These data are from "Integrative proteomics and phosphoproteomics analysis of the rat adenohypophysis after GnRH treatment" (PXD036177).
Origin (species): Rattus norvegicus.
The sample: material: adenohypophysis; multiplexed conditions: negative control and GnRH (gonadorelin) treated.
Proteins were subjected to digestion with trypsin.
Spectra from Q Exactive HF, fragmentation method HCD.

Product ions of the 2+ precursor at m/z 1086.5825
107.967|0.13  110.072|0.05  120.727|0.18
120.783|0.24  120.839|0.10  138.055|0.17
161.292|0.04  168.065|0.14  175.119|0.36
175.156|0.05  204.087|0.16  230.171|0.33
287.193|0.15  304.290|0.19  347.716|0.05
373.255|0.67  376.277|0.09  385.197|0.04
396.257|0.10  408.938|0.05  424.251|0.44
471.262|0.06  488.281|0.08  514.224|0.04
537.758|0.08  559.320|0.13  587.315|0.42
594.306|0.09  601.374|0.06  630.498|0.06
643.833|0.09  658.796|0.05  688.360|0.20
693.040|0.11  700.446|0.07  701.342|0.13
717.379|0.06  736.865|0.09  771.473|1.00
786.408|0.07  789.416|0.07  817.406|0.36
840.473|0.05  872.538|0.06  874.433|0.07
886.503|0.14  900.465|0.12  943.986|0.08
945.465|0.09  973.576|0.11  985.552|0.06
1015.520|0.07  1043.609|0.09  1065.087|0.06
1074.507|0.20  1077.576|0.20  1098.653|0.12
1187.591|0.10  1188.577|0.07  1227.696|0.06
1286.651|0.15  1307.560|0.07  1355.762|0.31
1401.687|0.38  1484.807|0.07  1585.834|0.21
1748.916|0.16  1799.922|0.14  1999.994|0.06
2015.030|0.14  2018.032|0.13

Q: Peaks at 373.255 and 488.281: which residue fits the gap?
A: Measured gap 115.026 versus residue mass 115.027: a match to aspartate (D).

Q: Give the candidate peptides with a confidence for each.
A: (tmt)-GHYTEGAELVDAVLDVVR
Match confidence: 99%

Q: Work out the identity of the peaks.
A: [(175.119, "y1"), (373.255, "y3"), (488.281, "y4"), (601.374, "y5"), (700.446, "y6"), (771.473, "y7"), (886.503, "y8"), (985.552, "y9"), (1098.653, "y10"), (1227.696, "y11"), (1355.762, "y13"), (1484.807, "y14"), (1585.834, "y15"), (1748.916, "y16"), (287.193, "b1"), (424.251, "b2"), (587.315, "b3"), (688.360, "b4"), (817.406, "b5"), (874.433, "b6"), (945.465, "b7"), (1074.507, "b8"), (1187.591, "b9"), (594.306, "b9^2"), (1286.651, "b10"), (643.833, "b10^2"), (1401.687, "b11"), (701.342, "b11^2"), (736.865, "b12^2"), (786.408, "b13^2"), (1799.922, "b15"), (900.465, "b15^2"), (471.262, "y4-17"), (396.257, "a2"), (559.320, "a3"), (789.416, "a5"), (1077.576, "precursor-18^2"), (110.072, "immonium H"), (230.171, "tag ion")]

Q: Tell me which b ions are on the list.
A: b1, b2, b3, b4, b5, b6, b7, b8, b9, b10, b11, b12, b13 and b15.

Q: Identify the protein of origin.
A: Tubulin beta chain (Tubb4a, A6KQR9), residues 104 to 121.

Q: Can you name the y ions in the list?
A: y1, y3, y4, y5, y6, y7, y8, y9, y10, y11, y13, y14, y15 and y16.

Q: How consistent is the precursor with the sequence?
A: The error is +3.6 ppm relative to the theoretical m/z of 1086.5785.